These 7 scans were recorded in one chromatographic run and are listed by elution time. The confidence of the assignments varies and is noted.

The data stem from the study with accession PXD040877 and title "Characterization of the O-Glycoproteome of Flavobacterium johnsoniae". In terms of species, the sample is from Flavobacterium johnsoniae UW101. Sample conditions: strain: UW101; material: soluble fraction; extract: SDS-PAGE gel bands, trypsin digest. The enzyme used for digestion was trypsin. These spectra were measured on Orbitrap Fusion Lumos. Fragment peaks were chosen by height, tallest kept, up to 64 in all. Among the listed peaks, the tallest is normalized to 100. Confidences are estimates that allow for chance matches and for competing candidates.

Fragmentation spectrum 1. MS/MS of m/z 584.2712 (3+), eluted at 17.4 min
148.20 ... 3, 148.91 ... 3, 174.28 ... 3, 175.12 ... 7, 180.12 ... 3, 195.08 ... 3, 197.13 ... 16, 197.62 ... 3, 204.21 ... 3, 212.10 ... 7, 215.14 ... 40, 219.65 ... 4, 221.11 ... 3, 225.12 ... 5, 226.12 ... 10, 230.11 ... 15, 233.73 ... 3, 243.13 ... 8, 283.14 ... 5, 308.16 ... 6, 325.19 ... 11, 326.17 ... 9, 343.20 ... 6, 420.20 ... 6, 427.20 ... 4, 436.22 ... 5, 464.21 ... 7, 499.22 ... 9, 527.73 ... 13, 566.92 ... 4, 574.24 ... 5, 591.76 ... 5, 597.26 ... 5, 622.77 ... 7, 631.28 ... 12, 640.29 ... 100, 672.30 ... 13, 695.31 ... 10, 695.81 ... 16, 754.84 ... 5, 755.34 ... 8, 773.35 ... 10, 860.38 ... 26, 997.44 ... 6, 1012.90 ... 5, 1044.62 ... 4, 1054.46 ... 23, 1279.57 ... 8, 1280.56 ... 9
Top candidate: ELTQPQGHSTSGSHER
Confidence in the match: very strong, 99%
Theoretical neutral mass: 1749.8030 Da
Specificity: one end was not made by the enzyme
Residues the ladder does not order: E1-L2, T3-Q4, S11-S13, H14-E15
Labelled peaks:
148.20 ... 3 [?], 148.91 ... 3 [?], 174.28 ... 3 [?], 175.12 ... 7 [y_1], 180.12 ... 3 [?], 195.08 ... 3 [?], 197.13 ... 16 [?], 197.62 ... 3 [?], 204.21 ... 3 [?], 212.10 ... 7 [internal TQ-18], 215.14 ... 40 [a_2], 219.65 ... 4 [?], 221.11 ... 3 [y_3^2], 225.12 ... 5 [b_2-18], 226.12 ... 10 [internal QP], 230.11 ... 15 [internal TQ], 233.73 ... 3 [?], 243.13 ... 8 [b_2], 283.14 ... 5 [internal PQG], 308.16 ... 6 [?], 325.19 ... 11 [internal LTQ-18], 326.17 ... 9 [b_3-18], 343.20 ... 6 [internal LTQ], 420.20 ... 6 [internal PQGH], 427.20 ... 4 [?], 436.22 ... 5 [?], 464.21 ... 7 [?], 499.22 ... 9 [y_9^2], 527.73 ... 13 [y_10^2], 566.92 ... 4 [?], 574.24 ... 5 [?], 591.76 ... 5 [y_11^2], 597.26 ... 5 [?], 622.77 ... 7 [?], 631.28 ... 12 [y_12-18^2], 640.29 ... 100 [y_12^2], 672.30 ... 13 [y_6], 695.31 ... 10 [y_13-18^2], 695.81 ... 16 [y_13-17^2], 754.84 ... 5 [y_14^2], 755.34 ... 8 [y_7-18], 773.35 ... 10 [y_7], 860.38 ... 26 [y_8], 997.44 ... 6 [y_9], 1012.90 ... 5 [?], 1044.62 ... 4 [?], 1054.46 ... 23 [y_10], 1279.57 ... 8 [y_12], 1280.56 ... 9 [y_12 isotope]

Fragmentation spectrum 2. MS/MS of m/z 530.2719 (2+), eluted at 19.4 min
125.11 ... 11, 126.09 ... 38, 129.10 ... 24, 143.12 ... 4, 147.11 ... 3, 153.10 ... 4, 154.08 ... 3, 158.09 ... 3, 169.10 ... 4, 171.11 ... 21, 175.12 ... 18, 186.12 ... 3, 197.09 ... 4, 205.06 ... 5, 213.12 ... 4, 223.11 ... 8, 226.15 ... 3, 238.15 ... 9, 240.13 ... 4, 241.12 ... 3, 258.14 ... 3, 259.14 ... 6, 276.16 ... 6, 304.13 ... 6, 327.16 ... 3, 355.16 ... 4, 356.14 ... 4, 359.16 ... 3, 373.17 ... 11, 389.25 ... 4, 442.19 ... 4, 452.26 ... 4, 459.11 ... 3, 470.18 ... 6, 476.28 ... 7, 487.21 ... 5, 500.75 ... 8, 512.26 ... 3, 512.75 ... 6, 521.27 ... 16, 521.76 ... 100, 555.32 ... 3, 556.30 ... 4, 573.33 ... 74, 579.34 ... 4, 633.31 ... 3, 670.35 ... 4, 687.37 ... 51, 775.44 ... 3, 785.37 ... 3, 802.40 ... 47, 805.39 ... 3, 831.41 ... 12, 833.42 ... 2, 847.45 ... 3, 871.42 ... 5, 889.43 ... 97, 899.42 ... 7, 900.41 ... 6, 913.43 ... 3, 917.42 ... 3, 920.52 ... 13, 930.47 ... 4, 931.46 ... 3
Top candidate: [+42.0106]-KSDNPSITR
Confidence in the match: strong, 90%
Theoretical neutral mass: 1058.5356 Da
Residues the ladder does not order: none
Labelled peaks:
125.11 ... 11 [?], 126.09 ... 38 [?], 129.10 ... 24 [?], 143.12 ... 4 [a_1], 147.11 ... 3 [?], 153.10 ... 4 [?], 154.08 ... 3 [?], 158.09 ... 3 [y_1-17], 169.10 ... 4 [?], 171.11 ... 21 [b_1], 175.12 ... 18 [y_1], 186.12 ... 3 [?], 197.09 ... 4 [?], 205.06 ... 5 [?], 213.12 ... 4 [?], 223.11 ... 8 [?], 226.15 ... 3 [?], 238.15 ... 9 [?], 240.13 ... 4 [b_2-18], 241.12 ... 3 [b_2-17], 258.14 ... 3 [b_2], 259.14 ... 6 [y_2-17], 276.16 ... 6 [y_2], 304.13 ... 6 [?], 327.16 ... 3 [?], 355.16 ... 4 [b_3-18], 356.14 ... 4 [b_3-17], 359.16 ... 3 [?], 373.17 ... 11 [b_3], 389.25 ... 4 [y_3], 442.19 ... 4 [?], 452.26 ... 4 [?], 459.11 ... 3 [?], 470.18 ... 6 [b_4-17], 476.28 ... 7 [y_4], 487.21 ... 5 [b_4], 500.75 ... 8 [?], 512.26 ... 3 [?], 512.75 ... 6 [?], 521.27 ... 16 [precursor-18^2], 521.76 ... 100 [precursor-17^2], 555.32 ... 3 [y_5-18], 556.30 ... 4 [y_5-17], 573.33 ... 74 [y_5], 579.34 ... 4 [?], 633.31 ... 3 [?], 670.35 ... 4 [y_6-17], 687.37 ... 51 [y_6], 775.44 ... 3 [?], 785.37 ... 3 [y_7-17], 802.40 ... 47 [y_7], 805.39 ... 3 [?], 831.41 ... 12 [?], 833.42 ... 2 [?], 847.45 ... 3 [?], 871.42 ... 5 [y_8-18], 889.43 ... 97 [y_8], 899.42 ... 7 [?], 900.41 ... 6 [?], 913.43 ... 3 [?], 917.42 ... 3 [?], 920.52 ... 13 [?], 930.47 ... 4 [?], 931.46 ... 3 [?]

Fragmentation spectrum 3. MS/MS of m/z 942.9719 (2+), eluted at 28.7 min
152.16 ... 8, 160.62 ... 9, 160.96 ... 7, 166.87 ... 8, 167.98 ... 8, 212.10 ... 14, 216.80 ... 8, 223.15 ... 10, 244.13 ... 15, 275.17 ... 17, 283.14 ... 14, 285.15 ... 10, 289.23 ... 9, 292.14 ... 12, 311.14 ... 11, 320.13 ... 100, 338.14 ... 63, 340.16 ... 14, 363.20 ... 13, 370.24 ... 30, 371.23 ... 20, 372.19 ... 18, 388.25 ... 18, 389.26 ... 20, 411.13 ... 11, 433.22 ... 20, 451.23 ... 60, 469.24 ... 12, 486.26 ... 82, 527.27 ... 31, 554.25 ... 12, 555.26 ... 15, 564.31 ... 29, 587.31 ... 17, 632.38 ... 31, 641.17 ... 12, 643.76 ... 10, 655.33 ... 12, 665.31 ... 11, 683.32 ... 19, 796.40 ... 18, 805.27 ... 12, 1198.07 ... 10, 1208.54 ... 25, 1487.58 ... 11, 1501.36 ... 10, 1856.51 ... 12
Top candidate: [+42.0106]-ASHILIGYEGSQTPNQK
Confidence in the match: very weak, 35%
Alternative assignments: other (moderate, 65%)
Labelled peaks:
152.16 ... 8 [?], 160.62 ... 9 [?], 160.96 ... 7 [?], 166.87 ... 8 [?], 167.98 ... 8 [?], 212.10 ... 14 [internal PN], 216.80 ... 8 [?], 223.15 ... 10 [?], 244.13 ... 15 [?], 275.17 ... 17 [y_2], 283.14 ... 14 [?], 285.15 ... 10 [?], 289.23 ... 9 [?], 292.14 ... 12 [?], 311.14 ... 11 [?], 320.13 ... 100 [b_3-18], 338.14 ... 63 [b_3], 340.16 ... 14 [internal PNQ], 363.20 ... 13 [?], 370.24 ... 30 [?], 371.23 ... 20 [?], 372.19 ... 18 [y_3-17], 388.25 ... 18 [?], 389.26 ... 20 [?], 411.13 ... 11 [?], 433.22 ... 20 [b_4-18], 451.23 ... 60 [b_4], 469.24 ... 12 [y_4-17], 486.26 ... 82 [y_4], 527.27 ... 31 [?], 554.25 ... 12 [?], 555.26 ... 15 [?], 564.31 ... 29 [b_5], 587.31 ... 17 [y_5], 632.38 ... 31 [?], 641.17 ... 12 [?], 643.76 ... 10 [?], 655.33 ... 12 [?], 665.31 ... 11 [?], 683.32 ... 19 [?], 796.40 ... 18 [?], 805.27 ... 12 [?], 1198.07 ... 10 [?], 1208.54 ... 25 [y_11], 1487.58 ... 11 [?], 1501.36 ... 10 [?], 1856.51 ... 12 [?]

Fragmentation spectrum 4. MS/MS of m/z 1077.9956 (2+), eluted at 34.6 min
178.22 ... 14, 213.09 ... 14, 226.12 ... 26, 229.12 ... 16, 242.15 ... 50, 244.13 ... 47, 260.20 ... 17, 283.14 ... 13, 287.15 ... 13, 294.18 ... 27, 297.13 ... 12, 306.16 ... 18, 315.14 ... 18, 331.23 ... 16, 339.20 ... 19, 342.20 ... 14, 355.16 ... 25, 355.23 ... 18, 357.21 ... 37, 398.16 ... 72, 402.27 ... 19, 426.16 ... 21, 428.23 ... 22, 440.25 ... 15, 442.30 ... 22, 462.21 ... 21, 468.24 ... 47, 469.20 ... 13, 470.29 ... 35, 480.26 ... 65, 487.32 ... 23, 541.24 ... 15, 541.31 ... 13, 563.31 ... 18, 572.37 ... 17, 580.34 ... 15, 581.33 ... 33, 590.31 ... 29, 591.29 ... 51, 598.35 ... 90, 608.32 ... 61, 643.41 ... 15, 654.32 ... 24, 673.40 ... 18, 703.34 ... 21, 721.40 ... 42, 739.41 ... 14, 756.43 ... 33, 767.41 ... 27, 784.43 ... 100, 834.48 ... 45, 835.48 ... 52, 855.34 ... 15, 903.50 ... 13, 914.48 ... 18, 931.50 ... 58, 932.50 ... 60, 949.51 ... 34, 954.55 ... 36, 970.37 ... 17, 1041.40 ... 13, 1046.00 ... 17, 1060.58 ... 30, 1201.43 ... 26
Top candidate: D[-18.0106]GDGVADKDDAC[+57.0215]PDVAGLAALK
Confidence in the match: very weak, 15%
Alternative assignments: DGD[-18.0106]GVADKDDAC[+57.0215]PDVAGLAALK (very weak, 15%); other (moderate, 70%)
The fragments leave the site open.
Labelled peaks for the leading candidate:
178.22 ... 14 [?], 213.09 ... 14 [?], 226.12 ... 26 [?], 229.12 ... 16 [?], 242.15 ... 50 [?], 244.13 ... 47 [?], 260.20 ... 17 [y_2], 283.14 ... 13 [?], 287.15 ... 13 [?], 294.18 ... 27 [?], 297.13 ... 12 [?], 306.16 ... 18 [?], 315.14 ... 18 [?], 331.23 ... 16 [y_3], 339.20 ... 19 [?], 342.20 ... 14 [?], 355.16 ... 25 [?], 355.23 ... 18 [?], 357.21 ... 37 [?], 398.16 ... 72 [a_5], 402.27 ... 19 [y_4], 426.16 ... 21 [b_5], 428.23 ... 22 [?], 440.25 ... 15 [?], 442.30 ... 22 [?], 462.21 ... 21 [?], 468.24 ... 47 [?], 469.20 ... 13 [?], 470.29 ... 35 [?], 480.26 ... 65 [?], 487.32 ... 23 [?], 541.24 ... 15 [?], 541.31 ... 13 [?], 563.31 ... 18 [?], 572.37 ... 17 [y_6], 580.34 ... 15 [?], 581.33 ... 33 [?], 590.31 ... 29 [?], 591.29 ... 51 [?], 598.35 ... 90 [?], 608.32 ... 61 [?], 643.41 ... 15 [y_7], 654.32 ... 24 [?], 673.40 ... 18 [?], 703.34 ... 21 [?], 721.40 ... 42 [?], 739.41 ... 14 [?], 756.43 ... 33 [?], 767.41 ... 27 [?], 784.43 ... 100 [?], 834.48 ... 45 [?], 835.48 ... 52 [?], 855.34 ... 15 [b_9], 903.50 ... 13 [?], 914.48 ... 18 [?], 931.50 ... 58 [?], 932.50 ... 60 [?], 949.51 ... 34 [?], 954.55 ... 36 [y_10], 970.37 ... 17 [b_10], 1041.40 ... 13 [b_11], 1046.00 ... 17 [?], 1060.58 ... 30 [?], 1201.43 ... 26 [b_12]

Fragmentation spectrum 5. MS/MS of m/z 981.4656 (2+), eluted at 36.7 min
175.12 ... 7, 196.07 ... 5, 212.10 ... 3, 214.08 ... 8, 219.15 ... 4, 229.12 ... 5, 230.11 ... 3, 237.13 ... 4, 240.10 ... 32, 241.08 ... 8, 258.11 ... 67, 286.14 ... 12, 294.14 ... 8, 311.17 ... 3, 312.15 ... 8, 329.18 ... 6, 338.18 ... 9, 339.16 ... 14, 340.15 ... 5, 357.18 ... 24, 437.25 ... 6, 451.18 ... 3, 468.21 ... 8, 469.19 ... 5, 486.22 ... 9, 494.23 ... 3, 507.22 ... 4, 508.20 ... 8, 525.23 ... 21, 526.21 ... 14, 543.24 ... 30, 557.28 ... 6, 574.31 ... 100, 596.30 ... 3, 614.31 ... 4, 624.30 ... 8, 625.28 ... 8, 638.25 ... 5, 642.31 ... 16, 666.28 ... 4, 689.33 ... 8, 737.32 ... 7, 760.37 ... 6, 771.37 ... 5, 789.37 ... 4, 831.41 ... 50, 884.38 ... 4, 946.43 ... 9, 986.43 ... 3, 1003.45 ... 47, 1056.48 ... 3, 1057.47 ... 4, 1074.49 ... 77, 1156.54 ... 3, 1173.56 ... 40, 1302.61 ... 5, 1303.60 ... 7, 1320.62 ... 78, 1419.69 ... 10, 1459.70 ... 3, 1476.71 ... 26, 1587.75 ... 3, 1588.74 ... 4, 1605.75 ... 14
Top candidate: no peptide assigned

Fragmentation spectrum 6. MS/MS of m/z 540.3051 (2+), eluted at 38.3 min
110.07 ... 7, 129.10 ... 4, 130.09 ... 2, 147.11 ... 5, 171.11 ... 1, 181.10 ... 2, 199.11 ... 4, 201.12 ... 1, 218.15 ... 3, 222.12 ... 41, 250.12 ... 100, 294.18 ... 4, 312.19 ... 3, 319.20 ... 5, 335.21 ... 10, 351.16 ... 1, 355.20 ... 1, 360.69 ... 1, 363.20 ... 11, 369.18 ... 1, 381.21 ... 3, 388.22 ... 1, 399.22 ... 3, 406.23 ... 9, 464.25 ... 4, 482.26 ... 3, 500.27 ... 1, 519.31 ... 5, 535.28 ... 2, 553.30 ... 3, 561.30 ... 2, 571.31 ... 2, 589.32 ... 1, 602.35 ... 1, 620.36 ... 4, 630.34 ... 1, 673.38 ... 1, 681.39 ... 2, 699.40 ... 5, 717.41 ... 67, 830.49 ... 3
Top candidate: [+26.0157]-VTSGSIKSFK
Confidence in the match: weak, 40%
Alternative assignments: other (weak, 60%)
Labelled peaks:
110.07 ... 7 [?], 129.10 ... 4 [y_1-18], 130.09 ... 2 [y_1-17], 147.11 ... 5 [y_1], 171.11 ... 1 [?], 181.10 ... 2 [?], 199.11 ... 4 [?], 201.12 ... 1 [?], 218.15 ... 3 [?], 222.12 ... 41 [?], 250.12 ... 100 [?], 294.18 ... 4 [y_2], 312.19 ... 3 [?], 319.20 ... 5 [?], 335.21 ... 10 [?], 351.16 ... 1 [?], 355.20 ... 1 [?], 360.69 ... 1 [?], 363.20 ... 11 [y_3-18], 369.18 ... 1 [?], 381.21 ... 3 [y_3], 388.22 ... 1 [?], 399.22 ... 3 [?], 406.23 ... 9 [?], 464.25 ... 4 [?], 482.26 ... 3 [?], 500.27 ... 1 [?], 519.31 ... 5 [?], 535.28 ... 2 [?], 553.30 ... 3 [b_6-18], 561.30 ... 2 [?], 571.31 ... 2 [b_6], 589.32 ... 1 [?], 602.35 ... 1 [?], 620.36 ... 4 [?], 630.34 ... 1 [?], 673.38 ... 1 [?], 681.39 ... 2 [b_7-18], 699.40 ... 5 [b_7], 717.41 ... 67 [?], 830.49 ... 3 [?]

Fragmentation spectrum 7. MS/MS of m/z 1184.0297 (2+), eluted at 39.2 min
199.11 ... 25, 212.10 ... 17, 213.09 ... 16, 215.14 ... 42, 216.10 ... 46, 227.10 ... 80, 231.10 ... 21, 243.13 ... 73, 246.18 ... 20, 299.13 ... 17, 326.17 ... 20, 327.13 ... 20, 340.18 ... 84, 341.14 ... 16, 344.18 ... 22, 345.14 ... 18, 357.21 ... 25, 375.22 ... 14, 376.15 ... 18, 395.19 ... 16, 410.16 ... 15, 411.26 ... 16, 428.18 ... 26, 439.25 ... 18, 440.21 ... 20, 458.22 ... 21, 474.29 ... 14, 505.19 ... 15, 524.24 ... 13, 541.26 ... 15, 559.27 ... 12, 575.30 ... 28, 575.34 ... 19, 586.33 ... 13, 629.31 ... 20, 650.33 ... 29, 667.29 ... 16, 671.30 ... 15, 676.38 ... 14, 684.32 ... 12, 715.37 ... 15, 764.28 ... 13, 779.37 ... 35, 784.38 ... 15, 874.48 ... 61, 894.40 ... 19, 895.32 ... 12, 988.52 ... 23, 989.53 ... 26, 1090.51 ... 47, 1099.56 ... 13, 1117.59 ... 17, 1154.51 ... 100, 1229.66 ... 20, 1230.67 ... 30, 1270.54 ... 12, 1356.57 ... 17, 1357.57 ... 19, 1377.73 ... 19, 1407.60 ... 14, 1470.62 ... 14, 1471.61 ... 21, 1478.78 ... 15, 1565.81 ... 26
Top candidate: LETNPELVN[+0.9840]SDPYDEGWM[+15.9949]IK
Confidence in the match: strong, 90%
Theoretical neutral mass: 2366.0624 Da
Residues the ladder does not order: L1-E2, P5-E6, L7-V8, S10-D11, P12-Y13, G16-K20
Labelled peaks:
199.11 ... 25 [?], 212.10 ... 17 [?], 213.09 ... 16 [?], 215.14 ... 42 [a_2], 216.10 ... 46 [?], 227.10 ... 80 [?], 231.10 ... 21 [?], 243.13 ... 73 [b_2], 246.18 ... 20 [?], 299.13 ... 17 [?], 326.17 ... 20 [b_3-18], 327.13 ... 20 [internal ETN-18], 340.18 ... 84 [internal PEL], 341.14 ... 16 [internal NPE], 344.18 ... 22 [b_3], 345.14 ... 18 [internal ETN], 357.21 ... 25 [?], 375.22 ... 14 [?], 376.15 ... 18 [internal DPY], 395.19 ... 16 [?], 410.16 ... 15 [?], 411.26 ... 16 [?], 428.18 ... 26 [?], 439.25 ... 18 [internal PELV], 440.21 ... 20 [b_4-18], 458.22 ... 21 [b_4], 474.29 ... 14 [?], 505.19 ... 15 [internal PYDE], 524.24 ... 13 [?], 541.26 ... 15 [?], 559.27 ... 12 [?], 575.30 ... 28 [y_4-18], 575.34 ... 19 [?], 586.33 ... 13 [y_5-64], 629.31 ... 20 [?], 650.33 ... 29 [y_5], 667.29 ... 16 [b_6-17], 671.30 ... 15 [?], 676.38 ... 14 [?], 684.32 ... 12 [b_6], 715.37 ... 15 [y_6-64], 764.28 ... 13 [?], 779.37 ... 35 [y_6], 784.38 ... 15 [?], 874.48 ... 61 [?], 894.40 ... 19 [y_7], 895.32 ... 12 [?], 988.52 ... 23 [?], 989.53 ... 26 [?], 1090.51 ... 47 [y_9-64], 1099.56 ... 13 [?], 1117.59 ... 17 [?], 1154.51 ... 100 [y_9], 1229.66 ... 20 [?], 1230.67 ... 30 [?], 1270.54 ... 12 [?], 1356.57 ... 17 [y_11], 1357.57 ... 19 [y_11 isotope], 1377.73 ... 19 [?], 1407.60 ... 14 [y_12-64], 1470.62 ... 14 [?], 1471.61 ... 21 [y_12], 1478.78 ... 15 [?], 1565.81 ... 26 [?]